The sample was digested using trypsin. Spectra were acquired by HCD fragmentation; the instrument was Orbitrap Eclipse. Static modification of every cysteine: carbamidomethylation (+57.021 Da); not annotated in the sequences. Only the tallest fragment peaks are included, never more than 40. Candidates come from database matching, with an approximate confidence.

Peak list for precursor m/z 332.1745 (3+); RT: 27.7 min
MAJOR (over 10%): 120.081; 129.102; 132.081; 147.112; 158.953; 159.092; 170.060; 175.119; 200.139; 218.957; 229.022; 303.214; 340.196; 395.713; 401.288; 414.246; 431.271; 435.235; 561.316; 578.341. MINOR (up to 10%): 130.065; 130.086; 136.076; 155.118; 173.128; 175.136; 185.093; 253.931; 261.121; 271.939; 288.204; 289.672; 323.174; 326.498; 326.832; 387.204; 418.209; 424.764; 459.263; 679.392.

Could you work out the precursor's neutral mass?
993.502 Da; that is (m/z − 1.00728) times 3.

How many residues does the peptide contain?
Residue count: 7.

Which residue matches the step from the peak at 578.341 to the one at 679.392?
The gap comes to 101.051. The residue that fits is threonine (T), residue mass 101.048.

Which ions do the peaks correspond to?
m/z 120.08: immonium F
m/z 159.09: immonium W
m/z 175.12: y1
m/z 289.67: y4 2+
m/z 303.21: y2
m/z 326.50: parent-NH3 3+
m/z 340.20: y5 2+
m/z 395.71: y6-H2O 2+
m/z 414.25: y3-NH3
m/z 431.27: y3
m/z 561.32: y4-NH3
m/z 578.34: y4
m/z 679.39: y5

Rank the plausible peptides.
WETFQKR
Confidence in the match: secure, 99%